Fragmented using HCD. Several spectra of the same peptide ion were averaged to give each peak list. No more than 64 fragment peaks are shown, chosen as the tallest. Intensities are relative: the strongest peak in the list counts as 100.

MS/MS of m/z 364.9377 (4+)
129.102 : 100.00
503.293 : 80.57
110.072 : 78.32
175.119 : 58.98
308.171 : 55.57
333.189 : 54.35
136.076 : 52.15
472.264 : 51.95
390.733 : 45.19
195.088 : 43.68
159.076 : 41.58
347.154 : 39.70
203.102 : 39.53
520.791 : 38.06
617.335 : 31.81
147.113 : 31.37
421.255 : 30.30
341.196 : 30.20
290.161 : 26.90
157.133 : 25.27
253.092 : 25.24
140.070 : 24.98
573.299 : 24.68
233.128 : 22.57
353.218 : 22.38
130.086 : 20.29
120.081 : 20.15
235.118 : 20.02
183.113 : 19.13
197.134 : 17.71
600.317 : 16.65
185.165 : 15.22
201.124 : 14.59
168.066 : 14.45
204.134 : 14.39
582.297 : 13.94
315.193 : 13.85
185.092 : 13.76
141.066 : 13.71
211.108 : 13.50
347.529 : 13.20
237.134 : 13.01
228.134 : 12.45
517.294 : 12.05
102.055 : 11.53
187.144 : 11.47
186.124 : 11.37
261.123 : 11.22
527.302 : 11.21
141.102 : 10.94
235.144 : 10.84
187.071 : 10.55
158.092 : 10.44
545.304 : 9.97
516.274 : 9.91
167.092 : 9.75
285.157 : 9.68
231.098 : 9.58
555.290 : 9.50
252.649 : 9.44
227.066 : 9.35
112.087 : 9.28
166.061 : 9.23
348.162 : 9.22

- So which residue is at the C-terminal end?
  Residue: arginine (R).

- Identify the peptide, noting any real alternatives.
  TEDAPYVHNVRR, 99%

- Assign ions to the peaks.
  175.12 -> y1 | 341.20 -> y5²⁺ | 390.73 -> y6²⁺ | 472.26 -> y7²⁺ | 520.79 -> y8²⁺ | 347.53 -> y8³⁺ | 231.10 -> b2 | 158.09 -> y1-NH3 | 527.30 -> y4-NH3 | 203.10 -> a2 | 102.06 -> immonium E | 110.07 -> immonium H | 112.09 -> immonium R-NH3 | 136.08 -> immonium Y

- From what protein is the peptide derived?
  Low affinity potassium transport system protein Kup (kup, P63183), residues 512 to 523.